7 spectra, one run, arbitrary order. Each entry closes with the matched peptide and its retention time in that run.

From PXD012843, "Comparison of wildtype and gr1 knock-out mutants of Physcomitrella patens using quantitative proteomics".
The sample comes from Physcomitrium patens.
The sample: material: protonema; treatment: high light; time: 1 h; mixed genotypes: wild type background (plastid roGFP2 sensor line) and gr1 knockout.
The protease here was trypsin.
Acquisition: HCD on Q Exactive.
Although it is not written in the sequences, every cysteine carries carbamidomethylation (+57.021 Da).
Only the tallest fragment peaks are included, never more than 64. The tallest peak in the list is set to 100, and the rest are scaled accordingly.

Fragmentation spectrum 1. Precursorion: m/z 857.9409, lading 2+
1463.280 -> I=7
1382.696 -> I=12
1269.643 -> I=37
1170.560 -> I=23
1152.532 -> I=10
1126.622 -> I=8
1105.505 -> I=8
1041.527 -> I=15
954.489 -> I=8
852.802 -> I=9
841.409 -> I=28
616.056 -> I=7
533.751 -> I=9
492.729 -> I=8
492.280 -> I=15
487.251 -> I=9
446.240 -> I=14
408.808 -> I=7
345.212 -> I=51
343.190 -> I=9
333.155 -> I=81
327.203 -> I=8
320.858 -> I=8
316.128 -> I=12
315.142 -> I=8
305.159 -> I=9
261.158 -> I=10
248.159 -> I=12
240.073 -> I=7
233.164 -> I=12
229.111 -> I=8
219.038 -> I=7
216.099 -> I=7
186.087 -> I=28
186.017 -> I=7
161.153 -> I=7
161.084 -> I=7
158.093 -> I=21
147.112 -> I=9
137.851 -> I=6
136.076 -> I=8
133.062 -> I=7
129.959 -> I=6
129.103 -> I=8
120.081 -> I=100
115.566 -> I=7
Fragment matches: y(1) +K at 147.112, y(2) +T at 248.159, y(3) +P at 345.212, y(4) +F at 492.280, y(7) +GEY at 841.409, y(8) +L at 954.489, y(9) +S at 1041.527, y(10) +E at 1170.560, y(11) +V at 1269.643, y(12) +L at 1382.696, b(2) +NA at 186.087, b(3) +F at 333.155, b(4) +L at 446.240, y(1)-H2O at 129.103, y(3)-H2O at 327.203, b(3)-H2O at 315.142, b(3)-NH3 at 316.128, a(2) at 158.093, a(3) at 305.159, int. FL-CO at 233.164, int. FL at 261.158, F immonium at 120.081, Y immonium at 136.076
Best match: NAFLVESLGEYFPTK - 0.99
tR = 172.7 min

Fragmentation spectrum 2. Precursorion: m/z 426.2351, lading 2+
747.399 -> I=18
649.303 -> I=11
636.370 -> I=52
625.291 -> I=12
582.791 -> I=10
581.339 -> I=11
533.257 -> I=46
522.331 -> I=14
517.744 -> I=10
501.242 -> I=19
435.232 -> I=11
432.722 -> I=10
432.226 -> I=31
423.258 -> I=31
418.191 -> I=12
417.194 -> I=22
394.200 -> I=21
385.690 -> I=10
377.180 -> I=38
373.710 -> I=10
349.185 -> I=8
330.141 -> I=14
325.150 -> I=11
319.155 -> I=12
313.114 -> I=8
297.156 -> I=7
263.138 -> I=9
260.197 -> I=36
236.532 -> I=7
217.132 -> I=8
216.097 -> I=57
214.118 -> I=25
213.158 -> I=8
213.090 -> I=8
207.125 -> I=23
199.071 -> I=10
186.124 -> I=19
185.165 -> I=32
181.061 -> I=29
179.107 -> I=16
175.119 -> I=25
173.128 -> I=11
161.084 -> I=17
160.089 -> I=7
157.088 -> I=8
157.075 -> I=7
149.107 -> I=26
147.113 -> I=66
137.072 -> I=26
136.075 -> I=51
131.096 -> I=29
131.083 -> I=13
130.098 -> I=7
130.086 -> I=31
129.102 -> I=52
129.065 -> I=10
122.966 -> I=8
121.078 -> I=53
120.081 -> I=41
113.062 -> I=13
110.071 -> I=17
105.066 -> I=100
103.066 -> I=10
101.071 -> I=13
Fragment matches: y(1) +K at 147.113, y(2) +L at 260.197, y(3) +Y at 423.258, y(4) +V at 522.331, y(5) +N at 636.370, b(2) +SQ at 216.097, b(3) +N at 330.141, y(1)-H2O at 129.102, y(1)-NH3 at 130.086, y(6)-NH3 at 747.399, b(2)-NH3 at 199.071, b(3)-NH3 at 313.114, int. NVY at 377.180, Q immonium at 101.071, Y immonium at 136.075
Best match: SQNVYLK - 0.99
tR = 45.9 min

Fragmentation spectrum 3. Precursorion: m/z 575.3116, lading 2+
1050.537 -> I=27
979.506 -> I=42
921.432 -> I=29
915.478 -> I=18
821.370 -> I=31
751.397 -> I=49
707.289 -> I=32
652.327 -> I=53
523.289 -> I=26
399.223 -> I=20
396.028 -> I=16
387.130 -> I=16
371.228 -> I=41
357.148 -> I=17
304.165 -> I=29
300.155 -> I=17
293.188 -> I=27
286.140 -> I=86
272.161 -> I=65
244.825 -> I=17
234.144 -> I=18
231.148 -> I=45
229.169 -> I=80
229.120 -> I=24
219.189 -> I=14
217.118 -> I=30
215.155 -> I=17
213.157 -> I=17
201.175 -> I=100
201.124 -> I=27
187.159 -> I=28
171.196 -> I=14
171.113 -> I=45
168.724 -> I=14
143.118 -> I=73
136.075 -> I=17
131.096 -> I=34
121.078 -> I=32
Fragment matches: y(2) +SK at 234.144, y(5) +AFA at 523.289, y(6) +E at 652.327, y(7) +V at 751.397, y(9) +DL at 979.506, y(10) +A at 1050.537, b(2) +VA at 171.113, b(3) +D at 286.140, b(4) +L at 399.223, y(2)-NH3 at 217.118, a(2) at 143.118, a(4) at 371.228, int. ADL at 300.155
Best match: VADLVEAFASK - 0.99
tR = 136.6 min

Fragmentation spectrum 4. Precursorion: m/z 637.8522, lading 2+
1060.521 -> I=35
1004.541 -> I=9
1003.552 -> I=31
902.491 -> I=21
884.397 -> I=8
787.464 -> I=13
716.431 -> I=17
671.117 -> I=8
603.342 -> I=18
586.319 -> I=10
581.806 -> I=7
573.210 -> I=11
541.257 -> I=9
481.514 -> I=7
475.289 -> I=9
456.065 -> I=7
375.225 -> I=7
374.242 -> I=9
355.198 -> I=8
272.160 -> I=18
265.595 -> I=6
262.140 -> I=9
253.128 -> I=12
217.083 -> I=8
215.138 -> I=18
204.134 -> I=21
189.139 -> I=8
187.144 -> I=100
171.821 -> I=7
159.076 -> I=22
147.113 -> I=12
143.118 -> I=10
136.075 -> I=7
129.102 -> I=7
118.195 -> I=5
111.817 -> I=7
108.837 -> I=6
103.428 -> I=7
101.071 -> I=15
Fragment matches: y(1) +K at 147.113, y(2) +G at 204.134, y(4) +GI at 374.242, y(5) +T at 475.289, y(6) +Q at 603.342, y(7) +I at 716.431, y(8) +A at 787.464, y(9) +D at 902.491, y(10) +T at 1003.552, b(2) +TG at 159.076, b(3) +L at 272.160, y(1)-H2O at 129.102, y(6)-NH3 at 586.319, b(4)-H2O at 355.198, b(6)-H2O at 541.257, int. LT-CO at 187.144, int. LT at 215.138, int. TD at 217.083, Q immonium at 101.071
Best match: TGLTDAIQTGIGK - 0.99
tR = 126.9 min

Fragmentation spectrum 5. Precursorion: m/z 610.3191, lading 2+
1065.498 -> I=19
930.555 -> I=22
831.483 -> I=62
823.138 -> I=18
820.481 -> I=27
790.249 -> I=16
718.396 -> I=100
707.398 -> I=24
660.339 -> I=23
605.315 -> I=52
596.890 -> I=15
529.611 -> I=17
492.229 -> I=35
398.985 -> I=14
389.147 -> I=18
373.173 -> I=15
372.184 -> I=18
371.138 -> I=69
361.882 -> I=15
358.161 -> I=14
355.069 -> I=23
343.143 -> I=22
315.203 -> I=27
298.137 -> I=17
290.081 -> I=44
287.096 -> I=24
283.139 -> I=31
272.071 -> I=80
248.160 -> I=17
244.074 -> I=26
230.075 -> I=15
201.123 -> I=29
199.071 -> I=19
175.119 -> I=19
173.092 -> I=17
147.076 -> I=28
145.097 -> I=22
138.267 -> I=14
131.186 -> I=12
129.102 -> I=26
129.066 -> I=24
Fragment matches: y(2) +TK at 248.160, y(4) +DE at 492.229, y(5) +I at 605.315, y(6) +L at 718.396, y(7) +I at 831.483, y(8) +V at 930.555, b(2) +EC at 290.081, b(3) +V at 389.147, y(1)-H2O at 129.102, b(2)-H2O at 272.071, b(3)-H2O at 371.138, int. IDE at 358.161
Best match: ECVILIDETK - 0.99
tR = 116.1 min

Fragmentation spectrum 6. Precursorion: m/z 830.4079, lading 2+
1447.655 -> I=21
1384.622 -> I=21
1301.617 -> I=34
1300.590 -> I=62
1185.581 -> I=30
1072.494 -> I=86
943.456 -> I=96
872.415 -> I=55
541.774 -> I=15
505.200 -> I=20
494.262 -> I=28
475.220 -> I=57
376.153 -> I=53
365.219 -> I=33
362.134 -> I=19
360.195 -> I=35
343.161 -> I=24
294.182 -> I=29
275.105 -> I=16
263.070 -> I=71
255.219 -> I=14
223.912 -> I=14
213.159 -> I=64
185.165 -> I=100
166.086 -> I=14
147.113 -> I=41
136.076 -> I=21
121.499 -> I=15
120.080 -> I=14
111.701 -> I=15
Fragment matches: y(1) +K at 147.113, y(2) +F at 294.182, y(3) +A at 365.219, y(4) +E at 494.262, y(7) +SQY at 872.415, y(8) +A at 943.456, y(9) +E at 1072.494, y(10) +L at 1185.581, y(12) +M(ox)D at 1447.655, b(2) +LV at 213.159, b(3) +M(ox) at 360.195, b(4) +D at 475.220, a(2) at 185.165, int. M(ox)D at 263.070, int. M(ox)DL at 376.153, int. M(ox)DLE at 505.200, F immonium at 120.080, Y immonium at 136.076
Best match: LVM(ox)DLEASQYEAFK - 0.90
tR = 134.1 min

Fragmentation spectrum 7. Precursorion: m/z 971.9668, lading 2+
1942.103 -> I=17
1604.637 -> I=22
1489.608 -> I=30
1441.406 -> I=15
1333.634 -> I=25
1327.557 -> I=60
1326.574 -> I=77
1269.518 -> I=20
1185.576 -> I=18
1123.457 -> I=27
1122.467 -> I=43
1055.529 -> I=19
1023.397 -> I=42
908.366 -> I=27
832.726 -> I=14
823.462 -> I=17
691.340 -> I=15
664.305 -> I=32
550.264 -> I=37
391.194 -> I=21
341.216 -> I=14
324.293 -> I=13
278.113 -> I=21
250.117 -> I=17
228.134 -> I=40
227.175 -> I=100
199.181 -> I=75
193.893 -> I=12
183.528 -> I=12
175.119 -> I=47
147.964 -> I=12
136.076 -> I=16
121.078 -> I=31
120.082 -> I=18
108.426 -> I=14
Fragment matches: y(1) +R at 175.119, y(4) +PYD at 550.264, y(5) +N at 664.305, y(7) +ED at 908.366, y(8) +D at 1023.397, y(9) +V at 1122.467, y(10) +F at 1269.518, y(11) +G at 1326.574, y(12) +Y at 1489.608, b(2) +LL at 227.175, a(2) at 199.181, int. LN at 228.134, int. NY-CO at 250.117, int. NY at 278.113, int. LLN at 341.216, int. LNY at 391.194, F immonium at 120.082, Y immonium at 136.076
Best match: LLLNYGFVDEDNPYDR - 0.99
tR = 161.1 min